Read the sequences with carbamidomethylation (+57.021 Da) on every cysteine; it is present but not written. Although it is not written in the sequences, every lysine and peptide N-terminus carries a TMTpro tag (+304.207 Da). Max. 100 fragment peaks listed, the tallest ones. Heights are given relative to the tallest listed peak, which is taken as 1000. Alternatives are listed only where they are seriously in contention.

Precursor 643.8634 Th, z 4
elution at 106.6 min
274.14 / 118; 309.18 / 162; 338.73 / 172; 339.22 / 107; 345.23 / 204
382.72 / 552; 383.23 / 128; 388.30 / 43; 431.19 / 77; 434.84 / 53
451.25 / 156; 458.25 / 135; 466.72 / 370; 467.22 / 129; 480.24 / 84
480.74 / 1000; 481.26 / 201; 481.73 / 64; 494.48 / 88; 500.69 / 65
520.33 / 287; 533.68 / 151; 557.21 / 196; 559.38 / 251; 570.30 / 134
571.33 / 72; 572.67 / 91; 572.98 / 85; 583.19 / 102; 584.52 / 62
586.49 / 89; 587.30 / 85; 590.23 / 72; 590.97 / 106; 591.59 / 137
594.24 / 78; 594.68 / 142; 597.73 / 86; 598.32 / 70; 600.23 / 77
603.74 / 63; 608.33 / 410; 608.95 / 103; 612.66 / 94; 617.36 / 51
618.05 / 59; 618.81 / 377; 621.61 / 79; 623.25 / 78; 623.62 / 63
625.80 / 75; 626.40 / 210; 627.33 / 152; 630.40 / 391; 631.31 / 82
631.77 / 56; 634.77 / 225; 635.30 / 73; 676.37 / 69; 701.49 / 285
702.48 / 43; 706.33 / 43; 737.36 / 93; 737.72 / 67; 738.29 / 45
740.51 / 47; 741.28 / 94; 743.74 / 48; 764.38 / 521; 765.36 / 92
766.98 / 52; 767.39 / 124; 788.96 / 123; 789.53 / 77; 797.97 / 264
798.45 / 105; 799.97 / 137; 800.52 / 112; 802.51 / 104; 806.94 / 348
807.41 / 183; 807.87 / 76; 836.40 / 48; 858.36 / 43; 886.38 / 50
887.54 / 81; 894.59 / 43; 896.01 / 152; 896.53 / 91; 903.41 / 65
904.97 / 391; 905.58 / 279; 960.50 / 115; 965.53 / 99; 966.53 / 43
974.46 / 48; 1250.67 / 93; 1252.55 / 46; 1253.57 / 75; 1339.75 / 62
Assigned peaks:
274.14  y2 +VR
345.23  y3 +A
458.25  y4 +L
559.38  y5 +T
630.40  y6 +A
701.49  y7 +A
802.51  y8 +T
903.41  y9 +T
974.46  y10 +A
806.94  y16^2
904.97  y18^2 +PV
520.33  b3 +TGG
617.36  b4 +P
764.38  b5 +M[Oxidation]
382.72  b5^2
960.50  b7 +PV
480.74  b7^2
799.97  b13^2
631.31  y6 iso1
702.48  y7 iso1
765.36  b5 iso1
Best hit: TGGPM[Oxidation]PVPLESLVATTAATLAVR
Match confidence: 0.99
Mods: oxidation on M5; Monoisotopic mass: 2571.4267 Da; Precursor error: -0.8 ppm; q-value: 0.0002; From protein: Myo-inositol 2-dehydrogenase (KY5_0161c, A0A291Q0G0); Taxon: Streptomyces formicae; Precursor neutral mass: 2571.424 Da; Order taken from the database: T1-G3, P6-V7, P8-V13, V22-R23

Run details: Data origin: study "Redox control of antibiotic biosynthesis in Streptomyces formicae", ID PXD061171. This sample is of Streptomyces formicae origin. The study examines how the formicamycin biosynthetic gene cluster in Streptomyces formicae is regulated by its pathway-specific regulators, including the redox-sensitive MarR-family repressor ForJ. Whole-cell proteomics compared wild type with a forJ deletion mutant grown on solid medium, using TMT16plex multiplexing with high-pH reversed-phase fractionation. Conditions of this sample: material: whole-cell biomass; medium: SFM agar; time: 5 days growth. Enzymatic digestion was performed using trypsin. Spectra were recorded on Orbitrap Eclipse using CID fragmentation. Fragment m/z values are accurate only to about 0.5.